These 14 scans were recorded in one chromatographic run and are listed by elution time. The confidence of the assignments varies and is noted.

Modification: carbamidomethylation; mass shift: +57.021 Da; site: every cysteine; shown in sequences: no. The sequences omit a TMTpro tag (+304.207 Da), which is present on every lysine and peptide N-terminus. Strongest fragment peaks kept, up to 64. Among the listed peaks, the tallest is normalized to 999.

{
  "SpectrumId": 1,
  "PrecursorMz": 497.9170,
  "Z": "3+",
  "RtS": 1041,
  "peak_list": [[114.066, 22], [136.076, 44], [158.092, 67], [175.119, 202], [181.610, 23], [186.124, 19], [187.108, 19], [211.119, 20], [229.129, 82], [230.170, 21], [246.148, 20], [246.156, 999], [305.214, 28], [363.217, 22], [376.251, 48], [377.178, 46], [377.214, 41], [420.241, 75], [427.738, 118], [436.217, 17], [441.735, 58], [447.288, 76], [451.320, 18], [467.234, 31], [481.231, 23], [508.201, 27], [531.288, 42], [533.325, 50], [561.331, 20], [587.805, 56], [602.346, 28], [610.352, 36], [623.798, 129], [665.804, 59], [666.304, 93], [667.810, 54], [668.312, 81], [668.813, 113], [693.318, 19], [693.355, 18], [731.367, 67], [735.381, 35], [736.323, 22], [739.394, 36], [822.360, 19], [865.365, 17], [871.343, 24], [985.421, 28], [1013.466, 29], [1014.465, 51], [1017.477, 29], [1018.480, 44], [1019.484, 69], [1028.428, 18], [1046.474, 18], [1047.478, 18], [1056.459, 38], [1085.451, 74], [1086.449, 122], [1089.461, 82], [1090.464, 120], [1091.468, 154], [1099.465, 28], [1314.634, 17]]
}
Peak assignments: 175.12: y(1) +R; 246.16: y(2) +A; 531.29: y(5) +LGD; 377.18: y(7)^2+ +AE(+21.98); 376.25: b(1) +A; 447.29: b(2) +A; 610.35: b(3) +Y; 739.39: b(4) +E; 158.09: y(1)-17; 229.13: y(2)-17; 736.32: y(7)-17; 865.37: y(8)-17; 1028.43: y(9)-17; 1099.47: y(10)-17; 136.08: immonium Y; 305.21: tag ion
Top hit: AAYEAELGDAR with a sodium ion in place of a proton (+21.982 Da) (unlocalised) - 0.90
Protein: Prelamin-A/C (LMNA, P02545)
Protein's organism: Homo sapiens
Neutral mass: 1490.729 Da

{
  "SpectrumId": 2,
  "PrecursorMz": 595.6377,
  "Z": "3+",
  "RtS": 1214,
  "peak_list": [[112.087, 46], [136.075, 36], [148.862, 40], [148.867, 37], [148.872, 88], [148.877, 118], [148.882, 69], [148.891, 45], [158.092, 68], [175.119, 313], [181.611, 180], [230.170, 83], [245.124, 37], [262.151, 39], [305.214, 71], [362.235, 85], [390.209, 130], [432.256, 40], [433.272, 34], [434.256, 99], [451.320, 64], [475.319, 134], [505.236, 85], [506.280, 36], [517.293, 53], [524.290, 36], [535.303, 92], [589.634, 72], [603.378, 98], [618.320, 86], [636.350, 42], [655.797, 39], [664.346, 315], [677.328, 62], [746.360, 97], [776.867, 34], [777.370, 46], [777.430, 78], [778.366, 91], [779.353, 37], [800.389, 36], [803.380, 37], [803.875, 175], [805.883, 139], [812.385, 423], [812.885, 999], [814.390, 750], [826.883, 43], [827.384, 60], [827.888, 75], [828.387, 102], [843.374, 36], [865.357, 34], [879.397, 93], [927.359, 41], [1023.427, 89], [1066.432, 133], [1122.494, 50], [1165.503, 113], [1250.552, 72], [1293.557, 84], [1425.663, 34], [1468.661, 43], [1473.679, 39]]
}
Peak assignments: 175.12: y(1) +R; 262.15: y(2) +S; 390.21: y(3) +Q; 505.24: y(4) +D; 618.32: y(5) +L; 879.40: y(7) +TC; 434.26: b(1) +E; 535.30: b(2) +T; 664.35: b(3) +E; 777.43: b(4) +L; 158.09: y(1)-17; 245.12: y(2)-17; 517.29: b(2)-18; 636.35: a(3); 112.09: immonium R-17; 305.21: tag ion
Top hit: ETELQTCLDQSR isolated at M+1 - 0.90
Mods: only the fixed ones
Protein: Centrosomal protein of 152 kDa (CEP152, O94986)
Protein's organism: Homo sapiens
Neutral mass: 1783.891 Da (M+1 peak)

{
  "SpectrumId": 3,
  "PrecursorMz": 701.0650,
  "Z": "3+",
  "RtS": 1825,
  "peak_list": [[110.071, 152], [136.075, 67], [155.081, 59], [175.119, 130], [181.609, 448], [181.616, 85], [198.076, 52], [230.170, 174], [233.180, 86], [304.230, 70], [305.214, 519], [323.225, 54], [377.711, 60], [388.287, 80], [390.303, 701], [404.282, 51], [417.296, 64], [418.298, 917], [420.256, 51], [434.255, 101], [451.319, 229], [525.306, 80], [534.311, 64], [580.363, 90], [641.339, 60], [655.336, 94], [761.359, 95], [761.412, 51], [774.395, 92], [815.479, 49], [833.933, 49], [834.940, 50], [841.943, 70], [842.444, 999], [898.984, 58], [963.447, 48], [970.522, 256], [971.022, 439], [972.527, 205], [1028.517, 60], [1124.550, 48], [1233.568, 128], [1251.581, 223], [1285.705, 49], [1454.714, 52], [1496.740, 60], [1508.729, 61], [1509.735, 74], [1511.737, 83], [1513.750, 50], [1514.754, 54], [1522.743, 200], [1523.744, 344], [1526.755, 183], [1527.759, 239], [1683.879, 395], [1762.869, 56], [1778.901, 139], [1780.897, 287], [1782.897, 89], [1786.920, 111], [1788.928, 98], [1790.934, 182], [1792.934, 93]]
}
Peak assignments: none made
Top hit: no reliable match
Neutral mass: 2100.173 Da

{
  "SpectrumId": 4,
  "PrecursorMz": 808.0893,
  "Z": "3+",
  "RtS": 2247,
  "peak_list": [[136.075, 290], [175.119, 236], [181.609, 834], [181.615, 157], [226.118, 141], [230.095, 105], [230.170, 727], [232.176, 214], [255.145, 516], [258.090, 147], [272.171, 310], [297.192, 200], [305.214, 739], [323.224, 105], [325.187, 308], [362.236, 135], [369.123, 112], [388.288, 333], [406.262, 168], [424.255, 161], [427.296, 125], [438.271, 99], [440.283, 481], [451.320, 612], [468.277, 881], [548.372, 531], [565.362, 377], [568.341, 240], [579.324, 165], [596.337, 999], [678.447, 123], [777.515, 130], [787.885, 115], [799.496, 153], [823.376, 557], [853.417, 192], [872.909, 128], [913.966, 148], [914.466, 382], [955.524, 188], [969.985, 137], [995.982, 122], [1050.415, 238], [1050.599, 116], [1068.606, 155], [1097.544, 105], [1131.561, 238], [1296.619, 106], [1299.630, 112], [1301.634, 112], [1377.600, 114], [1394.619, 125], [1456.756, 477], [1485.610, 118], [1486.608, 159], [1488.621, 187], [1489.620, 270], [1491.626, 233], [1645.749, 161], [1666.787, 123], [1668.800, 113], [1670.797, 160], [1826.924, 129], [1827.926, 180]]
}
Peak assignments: 451.32: y(1) +K; 565.36: y(2) +N; 678.45: y(3) +I; 777.52: y(4) +V; 1456.76: y(10); 1826.92: y(13) +PCL; 913.97: y(13)^2+; 468.28: b(1) +Y; 596.34: b(2) +Q; 853.42: b(4) +PC; 1645.75: b(11); 440.28: a(1); 568.34: a(2); 136.08: immonium Y; 305.21: tag ion; 1827.93: y(13) iso1
Top hit: YQPCLPSTQEDVINK with a sodium ion in place of a proton (+21.982 Da); the site is not settled - 0.90
Protein: Elongation factor G, mitochondrial (GFM1, Q96RP9)
Protein's organism: Homo sapiens
Neutral mass: 2421.246 Da

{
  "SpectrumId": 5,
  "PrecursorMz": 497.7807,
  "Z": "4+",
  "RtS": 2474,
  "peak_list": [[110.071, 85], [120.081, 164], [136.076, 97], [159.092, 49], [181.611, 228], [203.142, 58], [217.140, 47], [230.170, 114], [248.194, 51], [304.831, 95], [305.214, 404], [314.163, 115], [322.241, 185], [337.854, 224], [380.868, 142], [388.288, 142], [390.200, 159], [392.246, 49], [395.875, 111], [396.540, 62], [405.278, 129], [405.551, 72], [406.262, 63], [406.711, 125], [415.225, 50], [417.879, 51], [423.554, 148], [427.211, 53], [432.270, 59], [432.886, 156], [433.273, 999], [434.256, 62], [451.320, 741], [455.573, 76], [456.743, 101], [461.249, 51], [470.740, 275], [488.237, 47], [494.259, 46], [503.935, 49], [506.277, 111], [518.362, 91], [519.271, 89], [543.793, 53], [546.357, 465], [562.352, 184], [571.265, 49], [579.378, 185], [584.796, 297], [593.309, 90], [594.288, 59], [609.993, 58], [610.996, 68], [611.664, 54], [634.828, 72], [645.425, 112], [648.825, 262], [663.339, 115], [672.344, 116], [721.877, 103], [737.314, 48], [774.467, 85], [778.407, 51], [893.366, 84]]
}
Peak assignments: 451.32: y(1) +K; 579.38: y(2) +Q; 494.26: y(5)^2+ +E(+37.95)QI; 543.79: y(6)^2+ +V; 672.34: y(8)^2+ +EQ; 721.88: y(9)^2+ +V; 433.27: b(1) +Q; 546.36: b(2) +L; 645.43: b(3) +V; 774.47: b(4) +E; 562.35: y(2)-17; 663.34: y(8)-18^2+; 405.28: a(1); 518.36: a(2); 305.21: tag ion
Top hit: QLVEQVEQIQK + a calcium ion in place of two protons (+37.947 Da) (site open) - 0.90
Protein: Transmembrane emp24 domain-containing protein 9 (TMED9, Q9BVK6)
Protein's organism: Homo sapiens
Neutral mass: 1987.094 Da

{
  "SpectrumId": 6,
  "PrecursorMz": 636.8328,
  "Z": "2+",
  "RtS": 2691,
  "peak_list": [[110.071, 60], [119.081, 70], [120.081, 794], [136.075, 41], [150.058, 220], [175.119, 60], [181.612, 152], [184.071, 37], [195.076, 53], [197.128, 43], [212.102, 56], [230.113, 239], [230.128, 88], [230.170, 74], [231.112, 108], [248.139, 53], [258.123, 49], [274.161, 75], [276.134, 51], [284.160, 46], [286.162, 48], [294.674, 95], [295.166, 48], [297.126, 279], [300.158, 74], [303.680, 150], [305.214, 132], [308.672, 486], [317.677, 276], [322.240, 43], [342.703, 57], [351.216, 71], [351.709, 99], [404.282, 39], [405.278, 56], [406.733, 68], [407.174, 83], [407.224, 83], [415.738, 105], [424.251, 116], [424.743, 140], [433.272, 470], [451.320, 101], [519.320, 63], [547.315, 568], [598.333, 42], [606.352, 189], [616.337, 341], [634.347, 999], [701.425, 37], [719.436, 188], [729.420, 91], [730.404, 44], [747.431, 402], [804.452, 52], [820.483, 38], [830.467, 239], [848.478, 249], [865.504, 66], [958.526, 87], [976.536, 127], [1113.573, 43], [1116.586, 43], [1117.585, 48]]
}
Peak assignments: 150.06: y(1) +M; 297.13: y(2) +F; 433.27: b(1) +Q; 547.32: b(2) +N; 634.35: b(3) +S; 747.43: b(4) +L; 848.48: b(5) +T; 976.54: b(6) +Q; 407.17: y(3)-18; 616.34: b(3)-18; 729.42: b(4)-18; 730.40: b(4)-17; 830.47: b(5)-18; 958.53: b(6)-18; 405.28: a(1); 519.32: a(2); 606.35: a(3); 719.44: a(4); 820.48: a(5); 212.10: int TQ-18; 230.11: int TQ; 248.14: int QF-28; 276.13: int QF; 120.08: immonium F; 305.21: tag ion
Top hit: QNSLTQFM - 0.99
Mods: only the fixed ones
Protein: Translation initiation factor eIF2B subunit delta (EIF2B4, Q9UI10)
Protein's organism: Homo sapiens
Neutral mass: 1271.651 Da

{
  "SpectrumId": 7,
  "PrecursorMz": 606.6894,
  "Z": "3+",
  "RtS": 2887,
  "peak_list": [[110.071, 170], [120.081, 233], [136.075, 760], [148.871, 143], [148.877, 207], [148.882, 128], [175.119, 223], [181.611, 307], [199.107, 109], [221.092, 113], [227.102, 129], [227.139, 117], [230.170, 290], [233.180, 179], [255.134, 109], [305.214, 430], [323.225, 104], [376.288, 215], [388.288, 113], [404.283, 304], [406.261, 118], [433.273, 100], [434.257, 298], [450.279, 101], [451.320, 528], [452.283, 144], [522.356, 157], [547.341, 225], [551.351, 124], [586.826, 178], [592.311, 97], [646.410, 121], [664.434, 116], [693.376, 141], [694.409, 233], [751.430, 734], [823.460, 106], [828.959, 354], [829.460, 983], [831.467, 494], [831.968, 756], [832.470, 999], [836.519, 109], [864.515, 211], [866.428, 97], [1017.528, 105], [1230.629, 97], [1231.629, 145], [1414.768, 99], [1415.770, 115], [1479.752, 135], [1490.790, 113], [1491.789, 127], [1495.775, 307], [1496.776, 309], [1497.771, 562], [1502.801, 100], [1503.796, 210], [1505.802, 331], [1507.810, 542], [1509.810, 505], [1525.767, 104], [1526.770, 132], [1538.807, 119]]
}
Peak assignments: 451.32: y(1) +K; 522.36: y(2) +A; 450.28: y(5)^2+ +LE(+21.98)L; 586.83: y(8)^2+ +GSE; 1414.77: y(10) +LE; 404.28: b(1) +V; 646.41: b(3) +LE; 376.29: a(1); 305.21: tag ion; 1415.77: y(10) iso1
Top hit: VLEGSELELAK, carrying a sodium ion in place of a proton (+21.982 Da) at an undetermined site - 0.25
Neutral mass: 1817.046 Da

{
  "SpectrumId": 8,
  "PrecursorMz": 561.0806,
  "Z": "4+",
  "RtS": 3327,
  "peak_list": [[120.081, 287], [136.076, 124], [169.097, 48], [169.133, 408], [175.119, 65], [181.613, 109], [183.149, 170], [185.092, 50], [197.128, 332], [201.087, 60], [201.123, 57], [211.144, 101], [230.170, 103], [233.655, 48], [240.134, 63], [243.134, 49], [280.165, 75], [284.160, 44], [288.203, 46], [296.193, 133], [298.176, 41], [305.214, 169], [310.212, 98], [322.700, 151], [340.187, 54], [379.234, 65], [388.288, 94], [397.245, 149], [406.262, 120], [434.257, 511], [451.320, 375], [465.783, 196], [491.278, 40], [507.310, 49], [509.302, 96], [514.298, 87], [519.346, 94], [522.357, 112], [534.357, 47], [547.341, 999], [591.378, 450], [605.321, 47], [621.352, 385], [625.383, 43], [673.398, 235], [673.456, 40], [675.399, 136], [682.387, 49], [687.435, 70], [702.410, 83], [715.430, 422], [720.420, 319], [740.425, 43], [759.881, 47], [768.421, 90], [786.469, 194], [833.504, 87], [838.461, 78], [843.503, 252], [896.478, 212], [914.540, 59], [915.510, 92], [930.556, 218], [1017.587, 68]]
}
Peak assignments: 451.32: y(1) +K; 534.36: y(2) +T(-18.01); 591.38: y(3) +G; 296.19: y(3)^2+; 720.42: y(4) +E; 833.50: y(5) +L; 930.56: y(6) +P; 465.78: y(6)^2+; 1017.59: y(7) +S; 509.30: y(7)^2+; 434.26: b(1) +E; 547.34: b(2) +L; 715.43: b(4) +PA; 786.47: b(5) +A; 915.51: b(6) +E; 702.41: y(4)-18; 406.26: a(1); 519.35: a(2); 687.44: a(4); 169.10: int PA; 169.13: int PV-28; 183.15: int LP-28; 185.09: int SP; 197.13: int PV; 201.09: int AE; 201.12: int LS; 211.14: int LP; 240.13: int PAA; 243.13: int LE; 280.17: int LSP-18; 298.18: int LSP; 310.21: int PVL; 340.19: int PLE; 397.25: int PVLS; 305.21: tag ion
Top hit: ELPAAEPVLSPLEGT(-18.01)K - 0.90
Mods: dehydration on T15
Protein: Polymerase delta-interacting protein 3 (POLDIP3, Q9BY77)
Protein's organism: Homo sapiens
Neutral mass: 2240.293 Da

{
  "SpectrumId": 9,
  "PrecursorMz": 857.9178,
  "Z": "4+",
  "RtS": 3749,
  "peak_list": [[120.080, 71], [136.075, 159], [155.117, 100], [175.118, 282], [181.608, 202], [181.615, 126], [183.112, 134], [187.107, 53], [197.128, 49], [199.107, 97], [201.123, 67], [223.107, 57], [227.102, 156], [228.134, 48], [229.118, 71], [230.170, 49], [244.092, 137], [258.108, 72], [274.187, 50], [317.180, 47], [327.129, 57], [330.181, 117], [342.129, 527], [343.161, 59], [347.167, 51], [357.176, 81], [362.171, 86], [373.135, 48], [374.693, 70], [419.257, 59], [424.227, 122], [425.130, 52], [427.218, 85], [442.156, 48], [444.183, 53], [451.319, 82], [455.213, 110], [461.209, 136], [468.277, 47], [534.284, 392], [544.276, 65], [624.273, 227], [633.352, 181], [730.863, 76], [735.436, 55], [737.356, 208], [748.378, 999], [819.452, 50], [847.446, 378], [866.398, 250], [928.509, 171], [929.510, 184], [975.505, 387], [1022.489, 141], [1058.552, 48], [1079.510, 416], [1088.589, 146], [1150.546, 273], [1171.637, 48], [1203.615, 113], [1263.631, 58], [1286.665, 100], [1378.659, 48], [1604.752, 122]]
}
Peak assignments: 175.12: y(1) +R; 347.17: y(3) +GD; 461.21: y(4) +N; 624.27: y(5) +Y; 737.36: y(6) +I; 866.40: y(7) +E; 1022.49: y(9) +GV; 1079.51: y(10) +G; 1150.55: y(11) +A; 1263.63: y(12) +I; 1378.66: y(13) +D; 1604.75: y(15) +PE; 419.26: b(1) +N; 534.28: b(2) +D; 633.35: b(3) +V; 748.38: b(4) +D; 847.45: b(5) +V; 975.51: b(6) +Q; 1088.59: b(7) +I; 1203.62: b(8) +D; 444.18: y(4)-17; 819.45: a(5); 199.11: int PE-28; 201.12: int ID-28; 227.10: int PE; 228.13: int VQ; 229.12: int ID; 244.09: int DQ; 258.11: int QE; 342.13: int PED; 343.16: int DVQ; 357.18: int QID; 373.14: int DQE; 455.21: int LPED; 136.08: immonium Y
Top hit: NDVDVQIDQESYLPEDIAGGVEIYNGDR isolated at M+1 - 0.99
Mods: only the fixed ones
Protein: V-type proton ATPase subunit E 1 (ATP6V1E1, P36543)
Protein's organism: Homo sapiens
Neutral mass: 3427.642 Da (M+1 peak)

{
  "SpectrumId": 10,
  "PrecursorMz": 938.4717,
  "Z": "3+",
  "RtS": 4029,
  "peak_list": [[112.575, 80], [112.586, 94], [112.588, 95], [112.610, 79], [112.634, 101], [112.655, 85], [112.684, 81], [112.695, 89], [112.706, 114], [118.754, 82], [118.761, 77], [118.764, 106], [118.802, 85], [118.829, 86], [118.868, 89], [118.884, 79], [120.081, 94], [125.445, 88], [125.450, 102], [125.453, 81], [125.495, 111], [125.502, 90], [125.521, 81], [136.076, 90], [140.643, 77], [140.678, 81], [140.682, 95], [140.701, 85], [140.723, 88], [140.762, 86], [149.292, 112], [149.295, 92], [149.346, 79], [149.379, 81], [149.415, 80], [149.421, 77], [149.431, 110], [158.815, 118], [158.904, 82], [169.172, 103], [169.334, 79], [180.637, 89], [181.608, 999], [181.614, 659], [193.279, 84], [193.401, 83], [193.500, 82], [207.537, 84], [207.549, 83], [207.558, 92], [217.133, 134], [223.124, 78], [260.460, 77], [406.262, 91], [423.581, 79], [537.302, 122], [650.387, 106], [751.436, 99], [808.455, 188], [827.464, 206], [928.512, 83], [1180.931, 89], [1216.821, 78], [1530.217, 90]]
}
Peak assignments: 827.46: y(7); 928.51: y(8) +T; 406.26: b(1) +T; 537.30: b(2) +M; 650.39: b(3) +L; 751.44: b(4) +T; 808.46: b(5) +G; 120.08: immonium F; 136.08: immonium Y
Top hit: TMLTGYTPFANGPDDTPEEILAR - 0.90
Mods: only the fixed ones
Protein: Ribosomal protein S6 kinase alpha-3 (RPS6KA3, P51812)
Protein's organism: Homo sapiens
Neutral mass: 2812.393 Da

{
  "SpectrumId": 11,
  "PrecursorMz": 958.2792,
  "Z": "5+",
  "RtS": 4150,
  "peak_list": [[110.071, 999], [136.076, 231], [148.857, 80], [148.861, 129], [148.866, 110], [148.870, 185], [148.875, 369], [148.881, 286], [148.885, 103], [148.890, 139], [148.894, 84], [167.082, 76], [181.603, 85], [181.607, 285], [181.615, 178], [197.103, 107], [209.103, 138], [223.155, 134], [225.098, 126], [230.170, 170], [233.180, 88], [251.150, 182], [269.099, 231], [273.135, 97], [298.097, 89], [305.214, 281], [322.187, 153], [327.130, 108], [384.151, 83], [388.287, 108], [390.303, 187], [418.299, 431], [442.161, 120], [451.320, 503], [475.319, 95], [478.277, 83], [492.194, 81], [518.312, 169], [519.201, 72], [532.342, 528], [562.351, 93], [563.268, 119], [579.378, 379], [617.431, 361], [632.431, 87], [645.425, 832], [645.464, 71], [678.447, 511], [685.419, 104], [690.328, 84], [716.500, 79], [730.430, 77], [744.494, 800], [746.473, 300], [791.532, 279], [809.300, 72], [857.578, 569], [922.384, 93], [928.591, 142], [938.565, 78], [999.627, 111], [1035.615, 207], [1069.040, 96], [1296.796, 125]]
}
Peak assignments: 451.32: y(1) +K; 579.38: y(2) +Q; 678.45: y(3) +V; 791.53: y(4) +L; 928.59: y(5) +H; 999.63: y(6) +A; 1296.80: y(9) +PSI; 730.43: y(10)^2+ +Y; 418.30: b(1) +L; 475.32: b(2) +G; 532.34: b(3) +G; 645.43: b(4) +I; 744.49: b(5) +V; 857.58: b(6) +L; 1069.04: b(17)^2+; 562.35: y(2)-17; 390.30: a(1); 617.43: a(4); 716.50: a(5); 197.10: int SH-28; 209.10: int AH; 223.16: int HL-28; 225.10: int SH; 251.15: int HL; 298.10: int CH; 322.19: int IAH; 327.13: int PND; 384.15: int PNDG; 442.16: int YYD; 478.28: int HLVQ; 519.20: int MSHY; 110.07: immonium H; 136.08: immonium Y; 305.21: tag ion
Top hit: LGGIVLPNDGQCHLENN(+0.98)MYTMSHYYDYPSIAHLVQK - 0.25; alternatively LGGIVLPN(+0.98)DGQCHLENNMYTMSHYYDYPSIAHLVQK - 0.25; alternatively LGGIVLPNDGQCHLEN(+0.98)NMYTMSHYYDYPSIAHLVQK - 0.25; alternatively LGGIVLPNDGQCHLENNMYTMSHYYDYPSIAHLVQK isolated at M+1 - 0.10
Protein: Integrin beta-1 (ITGB1, P05556)
Protein's organism: Homo sapiens
Neutral mass: 4786.360 Da

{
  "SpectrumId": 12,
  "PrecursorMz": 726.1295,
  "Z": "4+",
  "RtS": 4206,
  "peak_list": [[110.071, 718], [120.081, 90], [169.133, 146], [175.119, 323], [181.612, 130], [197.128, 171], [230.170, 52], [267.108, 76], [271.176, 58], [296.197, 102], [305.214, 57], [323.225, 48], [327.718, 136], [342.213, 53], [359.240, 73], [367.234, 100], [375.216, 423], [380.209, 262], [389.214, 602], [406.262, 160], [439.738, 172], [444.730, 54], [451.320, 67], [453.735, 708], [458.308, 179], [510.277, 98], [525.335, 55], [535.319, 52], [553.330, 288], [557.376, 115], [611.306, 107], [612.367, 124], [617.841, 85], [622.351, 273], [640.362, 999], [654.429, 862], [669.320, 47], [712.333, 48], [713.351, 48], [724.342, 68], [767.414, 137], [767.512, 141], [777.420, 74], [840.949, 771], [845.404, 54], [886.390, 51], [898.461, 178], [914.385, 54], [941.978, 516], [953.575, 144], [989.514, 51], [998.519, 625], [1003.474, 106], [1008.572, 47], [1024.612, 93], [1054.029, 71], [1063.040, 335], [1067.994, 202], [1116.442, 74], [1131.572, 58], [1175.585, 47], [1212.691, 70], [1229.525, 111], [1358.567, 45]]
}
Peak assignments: 175.12: y(1) +R; 359.24: y(3) +AI; 458.31: y(4) +V; 557.38: y(5) +V; 654.43: y(6) +P; 327.72: y(6)^2+; 767.51: y(7) +I; 953.58: y(9) +GE; 1024.61: y(10) +A; 1212.69: y(12) +ST; 767.41: y(15)^2+ +GLE(+21.98); 840.95: y(16)^2+ +F; 898.46: y(17)^2+ +D; 941.98: y(18)^2+ +S; 998.52: y(19)^2+ +L; 1063.04: y(20)^2+ +E; 1131.57: y(21)^2+ +H; 406.26: b(1) +T; 553.33: b(2) +F; 640.36: b(3) +S; 777.42: b(4) +H; 389.21: b(4)^2+; 453.74: b(5)^2+ +E; 510.28: b(6)^2+ +L; 611.31: b(8)^2+ +SD; 713.35: b(10)^2+ +FG; 845.40: b(12)^2+ +LE(+21.98); 1003.47: b(16)^2+; 1067.99: b(17)^2+ +E; 271.18: y(2)-17; 342.21: y(3)-17; 989.51: y(19)-18^2+; 1054.03: y(20)-18^2+; 535.32: b(2)-18; 622.35: b(3)-18; 380.21: b(4)-18^2+; 444.73: b(5)-18^2+; 525.34: a(2); 612.37: a(3); 169.13: int PV-28; 197.13: int PV; 267.11: int HE; 296.20: int PVV; 367.23: int PVVA; 110.07: immonium H; 120.08: immonium F; 305.21: tag ion
Top hit: TFSHELSDFGLESTAGEIPVVAIR, carrying a sodium ion in place of a proton (+21.982 Da) at an undetermined site - 0.90
Protein: Protein disulfide-isomerase A3 (PDIA3, P30101)
Protein's organism: Homo sapiens
Neutral mass: 2900.489 Da

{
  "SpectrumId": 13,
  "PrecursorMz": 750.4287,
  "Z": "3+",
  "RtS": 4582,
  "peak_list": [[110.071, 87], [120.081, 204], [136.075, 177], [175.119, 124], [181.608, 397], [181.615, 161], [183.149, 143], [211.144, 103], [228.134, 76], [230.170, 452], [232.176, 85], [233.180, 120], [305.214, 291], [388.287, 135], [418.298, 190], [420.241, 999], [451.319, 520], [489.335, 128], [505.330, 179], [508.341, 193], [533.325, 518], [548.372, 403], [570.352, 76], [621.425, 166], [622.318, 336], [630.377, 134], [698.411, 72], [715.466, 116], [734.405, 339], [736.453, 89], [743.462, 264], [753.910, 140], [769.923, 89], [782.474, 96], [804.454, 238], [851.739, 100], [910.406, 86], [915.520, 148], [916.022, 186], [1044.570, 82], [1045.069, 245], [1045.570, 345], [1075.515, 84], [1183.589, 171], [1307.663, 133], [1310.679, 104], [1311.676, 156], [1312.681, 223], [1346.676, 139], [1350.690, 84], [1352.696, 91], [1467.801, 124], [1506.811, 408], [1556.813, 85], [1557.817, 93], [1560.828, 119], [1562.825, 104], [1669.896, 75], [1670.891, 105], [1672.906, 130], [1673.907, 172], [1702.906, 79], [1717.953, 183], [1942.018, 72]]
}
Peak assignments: 451.32: y(1) +K; 548.37: y(2) +P; 782.47: y(4) +AY; 1183.59: y(7) +TYD(+21.98); 1506.81: y(10) +PLI; 753.91: y(10)^2+; 915.52: y(13)^2+ +LPI; 420.24: b(1) +D; 533.33: b(2) +L; 630.38: b(3) +P; 743.46: b(4) +I; 1467.80: b(10); 505.33: a(2); 715.47: a(4); 136.08: immonium Y; 305.21: tag ion; 916.02: y(13)^2+ iso1
Top hit: DLPIPLITYDAYPK with a sodium ion in place of a proton (+21.982 Da); the site is not settled - 0.90
Protein: N-chimaerin (CHN1, P15882)
Protein's organism: Homo sapiens
Neutral mass: 2248.264 Da

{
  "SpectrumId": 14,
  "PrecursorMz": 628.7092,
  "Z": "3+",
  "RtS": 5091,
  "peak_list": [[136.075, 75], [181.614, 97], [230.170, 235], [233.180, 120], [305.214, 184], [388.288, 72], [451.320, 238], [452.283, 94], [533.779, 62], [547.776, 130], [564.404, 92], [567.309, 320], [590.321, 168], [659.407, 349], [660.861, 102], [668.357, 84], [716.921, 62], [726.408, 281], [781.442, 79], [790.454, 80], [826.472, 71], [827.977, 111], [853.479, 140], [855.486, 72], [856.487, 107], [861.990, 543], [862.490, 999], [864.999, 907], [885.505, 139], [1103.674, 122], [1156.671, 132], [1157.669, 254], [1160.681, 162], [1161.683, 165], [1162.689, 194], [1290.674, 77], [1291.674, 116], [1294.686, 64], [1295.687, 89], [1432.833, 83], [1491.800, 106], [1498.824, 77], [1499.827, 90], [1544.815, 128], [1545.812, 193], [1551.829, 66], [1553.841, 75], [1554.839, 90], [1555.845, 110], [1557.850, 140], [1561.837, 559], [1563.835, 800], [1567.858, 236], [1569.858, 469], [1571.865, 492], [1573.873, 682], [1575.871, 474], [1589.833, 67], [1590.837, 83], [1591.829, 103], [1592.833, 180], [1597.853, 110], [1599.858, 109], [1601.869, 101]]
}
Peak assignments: none made
Top hit: no peptide assigned
Neutral mass: 1883.106 Da

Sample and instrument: The sample was sourced from Homo sapiens. Urea lysis, reduction and alkylation, chloroform-methanol precipitation, LysC/trypsin digestion, TMT labelling, basic pH reversed-phase fractionation (96 concatenated to 24, 12 analysed), LC-MS/MS on Orbitrap Eclipse. Conditions of this sample: material: Merkel cell carcinoma cells. Digest: trypsin. MS2 spectra: HCD, acquired on Orbitrap Eclipse.